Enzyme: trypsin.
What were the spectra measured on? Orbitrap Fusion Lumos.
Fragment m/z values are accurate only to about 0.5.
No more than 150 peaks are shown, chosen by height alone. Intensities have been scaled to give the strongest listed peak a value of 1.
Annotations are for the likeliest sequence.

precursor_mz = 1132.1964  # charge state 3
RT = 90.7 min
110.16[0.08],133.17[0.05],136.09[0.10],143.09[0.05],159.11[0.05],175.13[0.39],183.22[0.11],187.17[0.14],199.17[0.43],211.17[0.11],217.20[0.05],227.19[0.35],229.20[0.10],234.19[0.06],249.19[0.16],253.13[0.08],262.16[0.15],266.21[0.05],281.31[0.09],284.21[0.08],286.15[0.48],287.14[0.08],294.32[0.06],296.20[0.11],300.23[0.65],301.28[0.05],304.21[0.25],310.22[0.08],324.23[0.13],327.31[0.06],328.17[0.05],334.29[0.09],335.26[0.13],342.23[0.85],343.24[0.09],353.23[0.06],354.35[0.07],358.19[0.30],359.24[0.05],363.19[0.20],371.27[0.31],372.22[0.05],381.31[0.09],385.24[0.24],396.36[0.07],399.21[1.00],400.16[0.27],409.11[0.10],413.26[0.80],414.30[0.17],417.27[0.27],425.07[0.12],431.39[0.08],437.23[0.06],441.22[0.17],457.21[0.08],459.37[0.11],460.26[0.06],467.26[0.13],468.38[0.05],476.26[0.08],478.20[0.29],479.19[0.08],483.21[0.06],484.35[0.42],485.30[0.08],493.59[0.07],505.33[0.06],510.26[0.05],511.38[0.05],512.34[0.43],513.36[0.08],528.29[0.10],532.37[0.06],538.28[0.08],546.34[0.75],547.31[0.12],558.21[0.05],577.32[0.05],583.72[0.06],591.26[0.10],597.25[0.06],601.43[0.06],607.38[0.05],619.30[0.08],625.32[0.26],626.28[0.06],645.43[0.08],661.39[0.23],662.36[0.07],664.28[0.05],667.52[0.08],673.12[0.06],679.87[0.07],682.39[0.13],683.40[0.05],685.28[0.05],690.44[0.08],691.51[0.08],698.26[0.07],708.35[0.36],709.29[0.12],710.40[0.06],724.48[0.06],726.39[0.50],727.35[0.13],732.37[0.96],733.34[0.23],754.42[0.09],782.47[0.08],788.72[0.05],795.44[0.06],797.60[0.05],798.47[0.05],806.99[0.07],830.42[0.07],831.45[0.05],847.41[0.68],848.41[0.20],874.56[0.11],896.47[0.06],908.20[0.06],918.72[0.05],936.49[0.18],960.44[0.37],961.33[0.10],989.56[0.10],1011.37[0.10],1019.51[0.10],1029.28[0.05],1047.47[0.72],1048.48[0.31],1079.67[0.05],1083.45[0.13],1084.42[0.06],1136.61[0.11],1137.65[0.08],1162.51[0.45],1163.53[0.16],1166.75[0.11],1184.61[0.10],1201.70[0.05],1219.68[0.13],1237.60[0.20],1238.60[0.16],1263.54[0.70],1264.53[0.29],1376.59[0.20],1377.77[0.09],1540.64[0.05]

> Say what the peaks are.
175.13 y(1)+, 304.21 y(2)+, 417.27 y(3)+, 546.34 y(4)+, 661.39 y(5)+, 732.37 y(6)+, 847.41 y(7)+, 960.44 y(8)+, 1047.47 y(9)+, 1162.51 y(10)+, 1263.54 y(11)+, 1376.59 y(12)+, 1079.67 y(18)++, 227.19 b(2)+, 342.23 b(3)+, 413.26 b(4)+, 512.34 b(5)+, 874.56 b(9)+, 989.56 b(10)+, 1136.61 b(11)+, 1237.60 b(12)+, 619.30 b(12)++, 724.48 b(14)++, 286.15 y(2)-H2O+, 399.21 y(3)-H2O+, 528.29 y(4)-H2O+, 830.42 y(7)-NH3+, 324.23 b(3)-H2O+, 1219.68 b(12)-H2O+, 199.17 a(2)+, 385.24 a(4)+, 484.35 a(5)+, 110.16 imm H, 136.09 imm Y, 400.16 y(3)-H2O+ isotope, 414.30 b(4)+ isotope, 513.36 b(5)+ isotope, 547.31 y(4)+ isotope, 733.34 y(6)+ isotope, 961.33 y(8)+ isotope, 1048.48 y(9)+ isotope, 1137.65 b(11)+ isotope, 1163.53 y(10)+ isotope, 1238.60 b(12)+ isotope, 1264.53 y(11)+ isotope, 1377.77 y(12)+ isotope

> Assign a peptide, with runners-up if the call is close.
1. ILDAVPAGHDFTPLM[Oxidation]TC[Carbamidomethyl]YLTDSLDADELER	99%

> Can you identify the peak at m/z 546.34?
For m/z 546.34, the assignment is y(4)+: the last 4 residues (ELER), charge 1+.